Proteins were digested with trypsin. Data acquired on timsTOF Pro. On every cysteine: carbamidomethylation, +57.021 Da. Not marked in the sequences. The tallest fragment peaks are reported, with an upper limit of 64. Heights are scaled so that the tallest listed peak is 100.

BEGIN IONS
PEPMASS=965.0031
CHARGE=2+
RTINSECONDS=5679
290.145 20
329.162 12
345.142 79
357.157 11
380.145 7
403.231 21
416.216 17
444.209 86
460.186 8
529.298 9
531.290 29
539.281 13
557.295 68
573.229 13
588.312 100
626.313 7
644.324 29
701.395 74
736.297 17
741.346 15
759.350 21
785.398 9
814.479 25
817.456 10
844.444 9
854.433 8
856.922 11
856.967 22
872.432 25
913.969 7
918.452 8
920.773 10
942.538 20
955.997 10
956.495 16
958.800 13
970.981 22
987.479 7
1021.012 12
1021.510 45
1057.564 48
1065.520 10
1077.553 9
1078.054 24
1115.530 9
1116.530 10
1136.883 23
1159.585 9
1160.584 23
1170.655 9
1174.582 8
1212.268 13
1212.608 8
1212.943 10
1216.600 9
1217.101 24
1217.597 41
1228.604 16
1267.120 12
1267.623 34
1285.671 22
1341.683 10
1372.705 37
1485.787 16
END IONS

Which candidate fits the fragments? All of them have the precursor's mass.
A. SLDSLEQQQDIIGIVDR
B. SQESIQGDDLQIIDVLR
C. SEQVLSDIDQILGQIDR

Selected: C, SEQVLSDIDQILGQIDR. Matched ions (b and y): 1 for A, 1 for B and 23 for C.

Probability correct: 99%
Peaks accounted for:
290.145 y2+
345.142 b3+
403.231 y3+
416.216 a4+
444.209 b4+
529.298 a5+
531.290 y4+
539.281 b5-H2O+
557.295 b5+
588.312 y5+
626.313 b6-H2O+
644.324 b6+
701.395 y6+
741.346 b7-H2O+
759.350 b7+
814.479 y7+
844.444 a8+
854.433 b8-H2O+
856.967 y15++
872.432 b8+
942.538 y8+
955.997 p-H2O++
956.495 p-NH3++
987.479 b9+
1057.564 y9+
1115.530 b10+
1116.530 b10+ isotope
1170.655 y10+
1228.604 b11+
1285.671 y11+
1341.683 b12+
1372.705 y12+
1485.787 y13+